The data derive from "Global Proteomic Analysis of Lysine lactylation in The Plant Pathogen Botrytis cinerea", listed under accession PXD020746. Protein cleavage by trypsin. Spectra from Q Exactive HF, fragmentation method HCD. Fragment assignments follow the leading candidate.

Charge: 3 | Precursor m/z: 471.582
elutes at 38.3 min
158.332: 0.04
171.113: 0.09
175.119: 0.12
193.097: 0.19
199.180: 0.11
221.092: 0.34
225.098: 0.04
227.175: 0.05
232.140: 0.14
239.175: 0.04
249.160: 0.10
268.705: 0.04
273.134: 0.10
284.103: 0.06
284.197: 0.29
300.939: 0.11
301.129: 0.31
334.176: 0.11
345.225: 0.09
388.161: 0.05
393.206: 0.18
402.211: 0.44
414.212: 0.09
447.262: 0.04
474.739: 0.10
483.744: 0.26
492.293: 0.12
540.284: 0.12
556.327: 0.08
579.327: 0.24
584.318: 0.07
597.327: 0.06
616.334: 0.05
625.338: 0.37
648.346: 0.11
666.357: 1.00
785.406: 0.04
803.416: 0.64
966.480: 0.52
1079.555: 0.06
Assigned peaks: {"175.119": "y(1) +R", "232.140": "y(2) +G", "345.225": "y(3) +I", "492.293": "y(4) +F", "579.327": "y(5) +S", "666.357": "y(6) +S", "803.416": "y(7) +H", "402.211": "y(7)++", "966.480": "y(8) +Y", "483.744": "y(8)++", "1079.555": "y(9) +I", "540.284": "y(9)++", "625.338": "y(11)++ +GL", "221.092": "b(2) +YG", "334.176": "b(3) +L", "447.262": "b(4) +I", "648.346": "y(6)-H2O", "785.406": "y(7)-H2O", "393.206": "y(7)-H2O++", "474.739": "y(8)-H2O++", "616.334": "y(11)-H2O++", "193.097": "a(2)", "171.113": "internal GL", "199.180": "internal LI-CO", "225.098": "internal HS", "227.175": "internal LI", "273.134": "internal YH-CO", "284.197": "internal GLI", "301.129": "internal YH", "388.161": "internal YHS", "414.212": "internal IYH"}
Rank 1: YGLIYHSSFIGR
Reliability: 0.99
Mods: none; Elemental formula: C67H97N17O17; Share of listed intensity explained: 91%; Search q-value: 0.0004; Neutral mass: 1411.724 Da